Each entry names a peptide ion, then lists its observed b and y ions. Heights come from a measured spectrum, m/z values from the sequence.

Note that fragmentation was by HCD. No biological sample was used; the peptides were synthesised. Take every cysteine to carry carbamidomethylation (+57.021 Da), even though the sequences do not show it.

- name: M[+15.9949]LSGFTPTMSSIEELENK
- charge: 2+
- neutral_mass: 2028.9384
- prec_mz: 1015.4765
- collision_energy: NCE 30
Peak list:
147.113;70 y1
261.127;870 b2
261.156;250 y2
348.159;330 b3
390.198;140 y3
405.180;150 b4
503.282;220 y4
552.249;160 b5
590.282;20 y10++
632.325;200 y5
653.296;190 b6
689.332;80 y12++
739.856;30 y13++
761.368;270 y6
874.452;90 y7
961.484;190 y8
982.437;20 b9
1048.516;300 y9
1179.556;120 y10
1280.604;90 y11
1377.657;1000 y12
1478.704;250 y13
1625.773;30 y14
1682.794;80 y15
1769.826;40 y16

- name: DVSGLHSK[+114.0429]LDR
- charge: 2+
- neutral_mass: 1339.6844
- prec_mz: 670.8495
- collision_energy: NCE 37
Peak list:
175.119;470 y1
215.103;320 b2
290.146;90 y2
359.156;100 b4
403.230;160 y3
435.233;280 y6++
520.286;150 y8++
563.802;290 y9++
645.368;230 y4
732.400;1000 y5
869.459;670 y6
982.543;150 y7
1039.564;300 y8
1126.596;410 y9

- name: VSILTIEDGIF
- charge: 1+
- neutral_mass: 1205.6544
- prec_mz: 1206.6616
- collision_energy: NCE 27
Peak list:
166.086;209 y1
187.108;70 b2
279.170;116 y2
300.192;558 b3
413.276;465 b4
514.324;837 b5
580.261;163 y5
627.408;488 b6
693.345;163 y6
756.450;465 b7
794.393;140 y7
871.477;349 b8
928.499;977 b9
1041.583;1000 b10

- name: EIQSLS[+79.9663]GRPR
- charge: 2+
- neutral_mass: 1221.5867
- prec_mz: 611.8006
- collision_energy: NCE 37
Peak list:
175.119;570 y1
243.134;220 b2
272.172;1000 y2
371.193;150 b3
485.294;210 y4
652.293;80 y5
852.409;120 y7

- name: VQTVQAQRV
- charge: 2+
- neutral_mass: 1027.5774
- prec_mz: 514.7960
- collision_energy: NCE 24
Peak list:
228.134;520 b2
274.187;50 y2
329.182;140 b3
401.233;20 y7++
402.246;60 y3
428.250;40 b4
456.257;160 b8++
465.262;110 y8++
473.283;140 y4
556.309;20 b5
601.342;310 y5
627.346;20 b6
700.410;200 y6
755.405;10 b7
801.458;1000 y7
929.516;20 y8

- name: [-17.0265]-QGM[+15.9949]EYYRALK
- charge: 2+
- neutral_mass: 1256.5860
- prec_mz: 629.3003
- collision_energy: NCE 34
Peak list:
147.113;600 y1
169.061;50 b2
260.197;180 y2
316.096;1000 b3
331.234;110 y3
407.235;90 y6++
445.139;490 b4
464.187;150 b7++
471.756;70 y7++
487.335;330 y4
545.273;30 y8++
608.202;90 b5
650.398;790 y5
813.462;520 y6
927.367;120 b7
942.504;250 y7
998.404;210 b8
1111.488;150 b9

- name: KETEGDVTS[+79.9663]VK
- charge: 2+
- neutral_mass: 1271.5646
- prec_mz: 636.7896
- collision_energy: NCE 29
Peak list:
147.113;1000 y1
246.181;711 y2
258.145;474 b2
359.193;184 b3
413.180;184 y3
488.235;263 b4
660.284;948 b6
759.352;500 b7
785.344;369 y7
914.387;211 y8
1015.434;869 y9
1126.466;369 b10
1144.477;395 y10

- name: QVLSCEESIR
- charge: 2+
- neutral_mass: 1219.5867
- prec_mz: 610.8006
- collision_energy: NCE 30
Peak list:
175.119;90 y1
228.134;240 b2
288.203;30 y2
341.218;60 b3
375.235;120 y3
397.179;90 y6++
428.250;10 b4
440.695;90 y7++
497.237;60 y8++
504.278;150 y4
633.320;270 y5
793.351;390 y6
880.383;910 y7
993.467;1000 y8
1092.535;60 y9

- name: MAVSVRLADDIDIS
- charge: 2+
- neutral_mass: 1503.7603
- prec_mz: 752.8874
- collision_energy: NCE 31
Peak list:
203.085;800 b2
302.153;310 b3
389.185;250 b4
488.254;80 b5
509.264;20 y9++
1017.521;1000 y9
1116.589;240 y10
1203.622;520 y11
1286.641;10 b12
1302.690;90 y12
1373.727;20 y13

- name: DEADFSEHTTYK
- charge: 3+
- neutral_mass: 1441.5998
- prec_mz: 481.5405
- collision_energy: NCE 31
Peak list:
147.113;330 y1
245.077;900 b2
310.176;170 y2
316.114;50 b3
325.169;130 y5++
389.690;70 y6++
411.224;170 y3
433.206;630 y7++
506.740;1000 y8++
512.271;300 y4
564.254;700 y9++
599.772;980 y10++
649.330;430 y5
778.373;280 y6
865.405;790 y7
1012.473;240 y8
1127.500;60 y9

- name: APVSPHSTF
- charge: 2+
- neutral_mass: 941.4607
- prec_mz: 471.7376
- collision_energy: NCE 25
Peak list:
166.086;110 y1
169.097;260 b2
267.134;60 y2
268.166;110 b3
338.674;20 b7++
354.166;10 y3
355.198;40 b4
387.693;50 y7++
389.198;70 b8++
436.219;1000 y8++
491.225;110 y4
588.278;180 y5
675.310;360 y6
774.378;380 y7
871.431;80 y8